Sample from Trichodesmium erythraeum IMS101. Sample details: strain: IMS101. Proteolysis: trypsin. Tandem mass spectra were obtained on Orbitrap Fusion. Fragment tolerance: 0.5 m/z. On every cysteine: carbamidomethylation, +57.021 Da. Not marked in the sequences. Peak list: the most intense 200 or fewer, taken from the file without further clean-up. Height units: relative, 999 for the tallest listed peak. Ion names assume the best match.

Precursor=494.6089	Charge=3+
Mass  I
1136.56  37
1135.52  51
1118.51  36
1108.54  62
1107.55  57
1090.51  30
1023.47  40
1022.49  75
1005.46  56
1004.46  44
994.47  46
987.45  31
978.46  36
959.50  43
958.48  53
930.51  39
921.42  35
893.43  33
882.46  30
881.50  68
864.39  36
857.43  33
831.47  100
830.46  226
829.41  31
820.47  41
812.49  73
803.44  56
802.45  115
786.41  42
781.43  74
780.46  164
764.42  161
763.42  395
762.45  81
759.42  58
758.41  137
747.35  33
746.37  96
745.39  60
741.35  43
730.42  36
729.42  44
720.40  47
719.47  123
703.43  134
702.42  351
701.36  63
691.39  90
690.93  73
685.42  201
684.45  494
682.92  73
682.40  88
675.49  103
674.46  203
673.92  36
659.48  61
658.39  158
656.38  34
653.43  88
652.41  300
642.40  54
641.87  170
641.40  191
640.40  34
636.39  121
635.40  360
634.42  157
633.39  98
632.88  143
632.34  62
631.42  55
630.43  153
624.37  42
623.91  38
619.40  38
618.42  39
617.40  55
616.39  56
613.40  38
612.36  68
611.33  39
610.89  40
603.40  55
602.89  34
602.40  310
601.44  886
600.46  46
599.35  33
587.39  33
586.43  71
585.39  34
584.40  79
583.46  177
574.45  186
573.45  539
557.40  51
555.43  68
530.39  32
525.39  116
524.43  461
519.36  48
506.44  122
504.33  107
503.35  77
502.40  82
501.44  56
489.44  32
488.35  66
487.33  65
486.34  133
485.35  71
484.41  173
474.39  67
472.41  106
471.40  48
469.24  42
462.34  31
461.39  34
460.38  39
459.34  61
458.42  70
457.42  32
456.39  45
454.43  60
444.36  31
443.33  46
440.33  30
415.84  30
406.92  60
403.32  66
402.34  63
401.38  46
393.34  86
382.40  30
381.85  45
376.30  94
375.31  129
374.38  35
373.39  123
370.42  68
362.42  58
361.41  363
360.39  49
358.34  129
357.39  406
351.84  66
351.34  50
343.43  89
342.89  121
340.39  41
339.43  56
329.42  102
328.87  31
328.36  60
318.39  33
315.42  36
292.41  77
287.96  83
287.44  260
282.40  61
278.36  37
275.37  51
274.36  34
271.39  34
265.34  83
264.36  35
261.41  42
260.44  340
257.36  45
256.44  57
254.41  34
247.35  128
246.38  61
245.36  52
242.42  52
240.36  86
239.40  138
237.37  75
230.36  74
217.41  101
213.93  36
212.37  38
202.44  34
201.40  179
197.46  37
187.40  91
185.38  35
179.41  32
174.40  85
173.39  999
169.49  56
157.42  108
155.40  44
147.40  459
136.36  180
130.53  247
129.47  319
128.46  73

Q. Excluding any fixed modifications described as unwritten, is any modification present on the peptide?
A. No, there is none to report.

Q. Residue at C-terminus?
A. Lysine (K)

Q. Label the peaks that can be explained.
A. 147.40 = y1+ | 260.44 = y2+ | 361.41 = y3+ | 524.43 = y4+ | 652.41 = y5+ | 780.46 = y6+ | 641.40 = y10++ | 201.40 = b2+ | 357.39 = b3+ | 454.43 = b4+ | 601.44 = b5+ | 702.42 = b6+ | 830.46 = b7+ | 634.42 = y5-H2O+ | 583.46 = b5-H2O+ | 173.39 = a2+ | 329.42 = a3+ | 136.36 = Imm-Y | 358.34 = b3+ isotope | 362.42 = y3+ isotope | 525.39 = y4+ isotope | 602.40 = b5+ isotope | 653.43 = y5+ isotope | 703.43 = b6+ isotope | 781.43 = y6+ isotope | 831.47 = b7+ isotope

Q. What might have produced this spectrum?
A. TVRPFTQQYTLK
Assignment confidence: 99%